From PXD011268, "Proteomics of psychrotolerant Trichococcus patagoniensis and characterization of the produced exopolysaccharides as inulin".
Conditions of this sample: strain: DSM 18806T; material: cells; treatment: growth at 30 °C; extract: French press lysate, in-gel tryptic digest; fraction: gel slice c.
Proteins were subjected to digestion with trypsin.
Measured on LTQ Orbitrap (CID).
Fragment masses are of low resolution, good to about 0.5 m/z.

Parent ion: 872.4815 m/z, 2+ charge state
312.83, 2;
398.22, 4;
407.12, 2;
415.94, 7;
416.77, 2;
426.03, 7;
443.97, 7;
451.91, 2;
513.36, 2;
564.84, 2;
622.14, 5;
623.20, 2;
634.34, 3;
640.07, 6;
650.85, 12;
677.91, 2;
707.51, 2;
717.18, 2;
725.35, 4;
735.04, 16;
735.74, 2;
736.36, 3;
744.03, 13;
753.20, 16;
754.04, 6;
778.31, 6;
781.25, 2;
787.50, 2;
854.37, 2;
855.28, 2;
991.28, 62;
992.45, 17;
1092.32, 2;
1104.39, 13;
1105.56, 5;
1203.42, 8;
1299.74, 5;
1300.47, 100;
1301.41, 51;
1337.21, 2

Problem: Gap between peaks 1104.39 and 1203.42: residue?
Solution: Observed difference: 99.03. Matching residue: valine (V). Residue mass: 99.07.

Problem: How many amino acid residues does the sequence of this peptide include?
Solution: Residue count: 15.

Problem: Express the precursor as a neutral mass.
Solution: Mass (neutral) 1742.948 Da, computed as (m/z − 1.00728) × 2.

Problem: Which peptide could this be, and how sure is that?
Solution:
1) LGSWPVLPIFQVMEK [confident]

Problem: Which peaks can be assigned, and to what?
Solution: 781.25 (y6), 991.28 (y8), 1104.39 (y9), 1203.42 (y10), 1300.47 (y11), 650.85 (y11++), 744.03 (y12++), 443.97 (b4), 640.07 (b6), 753.20 (b7), 778.31 (y13-H2O++), 426.03 (b4-H2O), 622.14 (b6-H2O), 415.94 (a4), 623.20 (b6-H2O isotope), 754.04 (b7 isotope), 992.45 (y8 isotope), 1105.56 (y9 isotope), 1301.41 (y11 isotope)

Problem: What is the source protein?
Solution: Phosphoribosylformylglycinamidine cyclo-ligase (purM, A0A2T5IIF6), residues 271 to 285.

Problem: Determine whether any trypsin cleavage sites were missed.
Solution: Missed cleavages: none.

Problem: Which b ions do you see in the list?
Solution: b4, b6 and b7.